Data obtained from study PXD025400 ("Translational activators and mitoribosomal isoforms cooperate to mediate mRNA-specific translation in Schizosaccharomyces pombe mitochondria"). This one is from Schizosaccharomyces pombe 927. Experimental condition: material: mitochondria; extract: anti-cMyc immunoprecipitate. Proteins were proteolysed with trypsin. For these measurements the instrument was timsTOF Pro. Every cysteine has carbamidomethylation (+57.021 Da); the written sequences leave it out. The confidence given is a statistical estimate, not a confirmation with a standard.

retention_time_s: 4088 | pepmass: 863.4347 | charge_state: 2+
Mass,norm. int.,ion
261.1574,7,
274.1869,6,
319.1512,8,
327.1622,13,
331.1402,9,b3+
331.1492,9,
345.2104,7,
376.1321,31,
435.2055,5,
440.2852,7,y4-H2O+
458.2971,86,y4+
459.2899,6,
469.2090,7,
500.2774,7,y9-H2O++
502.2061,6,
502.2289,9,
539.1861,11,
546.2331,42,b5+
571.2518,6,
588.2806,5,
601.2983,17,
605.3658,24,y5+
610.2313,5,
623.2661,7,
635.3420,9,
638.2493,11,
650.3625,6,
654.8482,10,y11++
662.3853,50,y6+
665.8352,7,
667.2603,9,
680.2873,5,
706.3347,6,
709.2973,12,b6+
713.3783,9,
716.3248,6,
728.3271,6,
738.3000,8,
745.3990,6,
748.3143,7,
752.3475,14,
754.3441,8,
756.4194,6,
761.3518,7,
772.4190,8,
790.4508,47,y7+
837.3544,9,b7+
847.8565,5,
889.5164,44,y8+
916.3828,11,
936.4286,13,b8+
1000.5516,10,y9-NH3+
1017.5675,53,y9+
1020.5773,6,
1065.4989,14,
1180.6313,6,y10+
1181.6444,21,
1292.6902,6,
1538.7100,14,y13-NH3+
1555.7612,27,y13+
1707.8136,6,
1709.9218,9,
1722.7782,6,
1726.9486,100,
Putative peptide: AVCSQYQVQGFPTIK
Match confidence: almost certain, 99%
Mods: only the fixed ones
Elemental formula: C77H120N20O23S
Monoisotopic mass: 1724.8556 Da
Precursor error: -0.4 ppm
Backbone bonds with an ion: 10 of 14
Order taken from the database: A1-V2, P12-K15